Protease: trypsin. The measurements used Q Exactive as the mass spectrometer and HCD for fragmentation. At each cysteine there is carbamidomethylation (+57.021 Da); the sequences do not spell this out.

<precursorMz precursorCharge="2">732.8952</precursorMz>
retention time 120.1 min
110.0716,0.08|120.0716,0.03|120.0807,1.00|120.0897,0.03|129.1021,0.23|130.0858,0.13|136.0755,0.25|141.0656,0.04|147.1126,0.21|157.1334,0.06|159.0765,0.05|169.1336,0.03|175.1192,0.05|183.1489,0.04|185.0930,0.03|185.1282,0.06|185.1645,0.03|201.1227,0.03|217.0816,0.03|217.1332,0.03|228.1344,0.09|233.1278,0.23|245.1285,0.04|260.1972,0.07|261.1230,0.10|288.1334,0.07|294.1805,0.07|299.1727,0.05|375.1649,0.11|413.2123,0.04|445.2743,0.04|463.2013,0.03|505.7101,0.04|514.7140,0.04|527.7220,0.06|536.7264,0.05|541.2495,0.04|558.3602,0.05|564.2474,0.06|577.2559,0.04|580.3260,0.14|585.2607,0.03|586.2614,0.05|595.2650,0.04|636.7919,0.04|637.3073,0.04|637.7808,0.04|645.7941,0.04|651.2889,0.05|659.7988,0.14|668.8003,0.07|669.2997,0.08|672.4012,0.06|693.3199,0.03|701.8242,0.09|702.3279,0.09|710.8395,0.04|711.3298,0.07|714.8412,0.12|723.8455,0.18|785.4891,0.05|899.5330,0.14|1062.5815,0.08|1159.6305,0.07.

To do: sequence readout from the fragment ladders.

From precursor m/z 732.8952 and charge 2+, the neutral mass comes to 1463.776 Da.

y ladder, read from the C-terminal end, beginning with water plus a proton (19.018):
y1 147.1126: +128.0948 = K
y2 260.1972: +113.0846 = L/I
y4 445.2743: +185.0771 = a gap that fits A + N, or G + Q (order open)
y5 558.3602: +113.0859 = L/I
y6 672.4012: +114.0410 = N
y7 785.4891: +113.0879 = L/I
y8 899.5330: +114.0439 = N
y9 1062.5815: +163.0485 = Y
y10 1159.6305: +97.0490 = P
Final y -> MH+: 305.15 = a stretch of undetermined residues

Partial sequence: [gap 305.15]PYNLNL[gap 185.0771]LK. I and L are not distinguished.

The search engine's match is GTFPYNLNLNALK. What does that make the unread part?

- GTF: calculated 305.138, observed 305.15
- NA: calculated 185.080, observed 185.0771
Total: 1463.777 Da calculated, 1463.776 Da from the precursor.

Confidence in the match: 99%
Peak annotations: 120.0807 is imm F; 129.1021 is y1-18; 130.0858 is y1-17; 136.0755 is imm Y; 141.0656 is b2-18; 147.1126 is y1; 157.1334 is int(AL-28); 159.0765 is b2; 185.1282 is int(AL); 217.1332 is int(FP-28); 228.1344 is int(NL); 233.1278 is int(PY-28); 245.1285 is int(FP); 260.1972 is y2; 261.1230 is int(PY); 288.1334 is b3-18; 299.1727 is int(LNA); 375.1649 is int(PYN); 413.2123 is int(NLNA); 445.2743 is y4; 558.3602 is y5; 580.3260 is y10(2+); 672.4012 is y6; 785.4891 is y7; 899.5330 is y8; 1062.5815 is y9; 1159.6305 is y10